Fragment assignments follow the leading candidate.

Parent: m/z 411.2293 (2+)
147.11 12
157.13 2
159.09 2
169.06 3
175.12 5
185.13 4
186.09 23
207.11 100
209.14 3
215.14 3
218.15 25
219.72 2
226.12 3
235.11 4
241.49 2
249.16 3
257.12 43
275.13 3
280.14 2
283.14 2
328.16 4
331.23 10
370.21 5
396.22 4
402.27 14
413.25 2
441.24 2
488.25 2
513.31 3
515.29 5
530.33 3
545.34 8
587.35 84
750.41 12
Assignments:
y1 +K	147.11
y2 +A	218.15
y3 +L	331.23
y4 +A	402.27
y5 +Q	530.33
y6 +G	587.35
y7 +Y	750.41
b2 +AY	235.11
y5-NH3	513.31
a2	207.11
int AL-CO	157.13
int AL	185.13
int GQ	186.09
int GQA	257.12
int GQAL	370.21
Call: AYGQALAK
Posterior probability: 99%
Modified residues: none | Chemical formula: C37H60N10O11 | Calculated monoisotopic mass: 820.4443 Da | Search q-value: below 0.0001 | From protein: Transketolase (TKT, P29401) | Residues: 320-327

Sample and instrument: The sample was taken from Homo sapiens. Sample conditions: material: primary meningeal cells; extract: tryptic digest, total proteome. Digest: trypsin. Tandem mass spectra were obtained on Q Exactive HF.